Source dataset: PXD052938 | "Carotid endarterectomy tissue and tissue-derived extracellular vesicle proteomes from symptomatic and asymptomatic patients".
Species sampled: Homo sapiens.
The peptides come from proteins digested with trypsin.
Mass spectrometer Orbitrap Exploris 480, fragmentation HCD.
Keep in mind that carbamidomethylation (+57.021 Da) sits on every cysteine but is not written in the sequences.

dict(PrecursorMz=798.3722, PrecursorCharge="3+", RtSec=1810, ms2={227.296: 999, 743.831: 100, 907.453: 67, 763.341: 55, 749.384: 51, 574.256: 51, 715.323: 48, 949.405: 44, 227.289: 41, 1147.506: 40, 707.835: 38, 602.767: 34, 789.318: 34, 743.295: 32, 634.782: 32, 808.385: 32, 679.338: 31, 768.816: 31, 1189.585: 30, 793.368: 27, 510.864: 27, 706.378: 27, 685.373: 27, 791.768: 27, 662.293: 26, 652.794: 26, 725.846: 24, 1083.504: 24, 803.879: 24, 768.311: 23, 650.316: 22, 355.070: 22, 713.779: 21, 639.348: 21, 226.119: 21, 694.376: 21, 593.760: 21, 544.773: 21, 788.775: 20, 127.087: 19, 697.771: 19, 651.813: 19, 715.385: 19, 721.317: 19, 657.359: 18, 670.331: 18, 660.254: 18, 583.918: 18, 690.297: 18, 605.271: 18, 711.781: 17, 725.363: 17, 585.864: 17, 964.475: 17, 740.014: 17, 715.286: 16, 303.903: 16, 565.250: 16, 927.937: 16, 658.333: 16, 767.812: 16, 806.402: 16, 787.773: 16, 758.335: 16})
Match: TGPP[Oxidation]GP[Oxidation]P[Oxidation]GVVGPQGPTGETGPM[Oxidation]GER (0.15); TGP[Oxidation]P[Oxidation]GPP[Oxidation]GVVGPQGPTGETGPM[Oxidation]GER (0.15)
Explained peaks, assuming the first:
* 743.83 = y15^2+
* 907.45 = b10
* 763.34 = y7
* 574.26 = y11^2+
* 715.32 = y14^2+
* 949.41 = y9
* 1147.51 = y11
* 602.77 = y12^2+
* 808.39 = b9
* 1189.59 = b13
* 793.37 = y16^2+
* 662.29 = y6
* 1083.50 = y11-64
* 593.76 = y12-18^2+
* 605.27 = y5
* 964.48 = b11
* 565.25 = y11-18^2+
* 927.94 = y19^2+